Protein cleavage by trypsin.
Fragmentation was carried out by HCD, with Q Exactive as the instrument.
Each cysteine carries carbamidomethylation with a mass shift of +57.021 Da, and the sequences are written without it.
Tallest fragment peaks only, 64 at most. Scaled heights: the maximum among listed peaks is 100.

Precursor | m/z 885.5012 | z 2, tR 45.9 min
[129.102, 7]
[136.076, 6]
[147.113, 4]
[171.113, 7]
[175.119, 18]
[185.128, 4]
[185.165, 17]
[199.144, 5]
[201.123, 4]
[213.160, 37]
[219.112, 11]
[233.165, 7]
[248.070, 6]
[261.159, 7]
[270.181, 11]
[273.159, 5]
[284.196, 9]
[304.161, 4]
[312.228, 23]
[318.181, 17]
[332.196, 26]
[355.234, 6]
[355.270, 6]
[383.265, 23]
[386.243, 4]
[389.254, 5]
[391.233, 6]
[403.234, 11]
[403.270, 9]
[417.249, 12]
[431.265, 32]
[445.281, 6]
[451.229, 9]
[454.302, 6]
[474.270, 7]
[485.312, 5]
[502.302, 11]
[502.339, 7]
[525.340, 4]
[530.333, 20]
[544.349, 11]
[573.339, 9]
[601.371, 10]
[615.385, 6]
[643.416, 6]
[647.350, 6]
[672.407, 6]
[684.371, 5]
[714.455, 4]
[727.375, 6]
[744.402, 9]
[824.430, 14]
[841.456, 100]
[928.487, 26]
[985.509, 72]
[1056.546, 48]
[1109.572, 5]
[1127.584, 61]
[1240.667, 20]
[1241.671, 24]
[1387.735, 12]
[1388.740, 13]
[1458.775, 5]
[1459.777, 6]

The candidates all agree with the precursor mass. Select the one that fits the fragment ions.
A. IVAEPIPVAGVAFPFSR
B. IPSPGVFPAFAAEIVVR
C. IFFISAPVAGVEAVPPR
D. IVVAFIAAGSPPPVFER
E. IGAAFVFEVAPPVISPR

D, that is, IVVAFIAAGSPPPVFER. Tally of matched b and y ions: 3 for A, 2 for B, 2 for C, 19 for D and 2 for E.

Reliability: 0.99
Fragment assignments: internal VA at 171.113, y1+ at 175.119, internal IA at 185.128, a2+ at 185.165, internal VV at 199.144, b2+ at 213.160, internal AF at 219.112, internal FI-CO at 233.165, internal FI at 261.159, internal VVA at 270.181, y2+ at 304.161, b3+ at 312.228, internal VAF at 318.181, internal AFI at 332.196, a4+ at 355.270, b4+ at 383.265, internal PPPV at 391.233, internal AFIA at 403.234, internal VVAF at 417.249, internal VAFI at 431.265, y3+ at 451.229, a5+ at 502.339, b5+ at 530.333, b6+ at 643.416, y5+ at 647.350, b7+ at 714.455, y6-NH3+ at 727.375, y6+ at 744.402, y7-NH3+ at 824.430, y7+ at 841.456, y8+ at 928.487, y9+ at 985.509, y10+ at 1056.546, y11-H2O+ at 1109.572, y11+ at 1127.584, y12+ at 1240.667, y12+ 13C at 1241.671, y13+ at 1387.735, y13+ 13C at 1388.740, y14+ at 1458.775, y14+ 13C at 1459.777